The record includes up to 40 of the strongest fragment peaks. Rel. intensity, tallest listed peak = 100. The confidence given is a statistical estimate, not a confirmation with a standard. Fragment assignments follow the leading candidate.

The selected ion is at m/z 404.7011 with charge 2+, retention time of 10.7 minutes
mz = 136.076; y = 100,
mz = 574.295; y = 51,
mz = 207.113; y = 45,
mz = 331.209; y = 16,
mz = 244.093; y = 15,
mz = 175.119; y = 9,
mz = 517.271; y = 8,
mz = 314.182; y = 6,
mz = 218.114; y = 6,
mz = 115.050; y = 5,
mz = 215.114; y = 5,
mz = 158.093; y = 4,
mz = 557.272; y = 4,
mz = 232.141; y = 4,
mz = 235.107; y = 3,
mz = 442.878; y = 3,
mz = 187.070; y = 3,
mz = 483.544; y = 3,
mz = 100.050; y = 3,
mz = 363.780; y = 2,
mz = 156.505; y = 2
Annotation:
175.12: y1+
232.14: y2+
331.21: y3+
517.27: y5+
574.30: y6+
235.11: b2+
158.09: y1-NH3+
215.11: y2-NH3+
314.18: y3-NH3+
557.27: y6-NH3+
207.11: a2+
115.05: GG internal
187.07: GE internal
244.09: GGE internal
136.08: Imm-Y
Call: AYGGEVGR
Match probability: 99%
PTMs: none; Precursor error: +0.2 ppm; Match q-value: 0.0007; From protein: GMP synthase [glutamine-hydrolyzing] subunit A (guaAA, Q58970); Order not shown by the fragments: A1-Y2, G4-E5

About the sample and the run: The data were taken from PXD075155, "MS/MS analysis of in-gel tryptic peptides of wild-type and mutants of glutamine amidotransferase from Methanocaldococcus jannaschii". The analysed material came from Methanocaldococcus jannaschii. Sample conditions: material: purified recombinant glutamine amidotransferase, in-gel tryptic peptides; genotype: D110N substitution. Digestion protease: trypsin. Note that the instrument was Q Exactive HF.